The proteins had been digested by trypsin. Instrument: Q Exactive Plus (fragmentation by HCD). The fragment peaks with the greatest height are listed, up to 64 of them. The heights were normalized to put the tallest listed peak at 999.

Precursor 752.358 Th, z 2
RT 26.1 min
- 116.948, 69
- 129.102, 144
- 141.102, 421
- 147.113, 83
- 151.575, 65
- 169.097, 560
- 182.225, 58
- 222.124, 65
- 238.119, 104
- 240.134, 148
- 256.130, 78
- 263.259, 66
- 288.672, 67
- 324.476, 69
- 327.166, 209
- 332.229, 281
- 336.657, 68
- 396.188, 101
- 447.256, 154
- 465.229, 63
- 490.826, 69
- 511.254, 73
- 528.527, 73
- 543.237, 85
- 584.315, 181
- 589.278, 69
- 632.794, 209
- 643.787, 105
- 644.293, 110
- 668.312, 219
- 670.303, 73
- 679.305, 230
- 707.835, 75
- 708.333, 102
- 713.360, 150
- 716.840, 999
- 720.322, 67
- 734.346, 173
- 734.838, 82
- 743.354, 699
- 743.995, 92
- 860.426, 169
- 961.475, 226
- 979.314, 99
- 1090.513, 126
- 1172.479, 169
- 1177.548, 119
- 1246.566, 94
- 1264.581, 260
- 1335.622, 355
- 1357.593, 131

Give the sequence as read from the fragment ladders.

A precursor at m/z 752.358 with charge 2+ means a neutral mass of 1502.701 Da.

The y series is read from the C-terminus and starts from water plus a proton (19.018):
y1 147.113: +128.095 = K
y3 332.229: +185.116 = tentatively G + K, order unknown
y4 447.256: +115.027 = D
y5 584.315: +137.059 = H
y6 713.360: +129.045 = E
y7 860.426: +147.066 = F
y8 961.475: +101.049 = T
y9 1090.513: +129.038 = E
y10 1177.548: +87.035 = S
y11 1264.581: +87.033 = S
y12 1335.622: +71.041 = A
Spacing between the final y ion and MH+: 168.09 = tentatively A + P, order unknown

Reading the b ions from the N-terminus, with a proton (1.007) as the start:
b2 169.097: +168.090 = tentatively A + P, order unknown
b3 240.134: +71.037 = A
b4 327.166: +87.032 = S
b6 543.237: +216.071 = tentatively D + T, or E + S, order unknown
b7 644.293: +101.056 = T
b? 1172.479: +528.186 = a stretch that the mass alone does not identify
b? 1357.593: +185.114 = tentatively G + K, order unknown
Last b ion to whole peptide (MH+, less water): 128.11 = K

Putting the steps together: {168.090}ASSETFEHD{185.114}K. This is not a full sequence.

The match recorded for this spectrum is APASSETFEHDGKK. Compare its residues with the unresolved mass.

AP accounts for the 168.090 gap (calc. 168.090).
GK accounts for the 185.114 gap (calc. 185.116).
The whole peptide comes to 1502.700 Da, against 1502.701 measured.

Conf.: confident, 99%
Assignments: y(1)-18 (129.102) | a(2) (141.102) | y(1) (147.113) | b(2) (169.097) | b(3)-18 (222.124) | internal-PAS-18 (238.119) | b(3) (240.134) | internal-PAS (256.130) | b(4) (327.166) | y(3) (332.229) | b(5)-18 (396.188) | y(4) (447.256) | b(6) (543.237) | y(5) (584.315) | y(10)^2 (589.278) | y(11)^2 (632.794) | b(7) (644.293) | y(12)^2 (668.312) | b(13)-18^2 (670.303) | b(13)^2 (679.305) | y(13)-18^2 (707.835) | y(13)-17^2 (708.333) | y(6) (713.360) | y(13)^2 (716.840) | precursor-18^2 (743.354) | y(7) (860.426) | y(8) (961.475) | y(9) (1090.513) | b(11) (1172.479) | y(10) (1177.548) | y(11)-18 (1246.566) | y(11) (1264.581) | y(12) (1335.622) | b(13) (1357.593)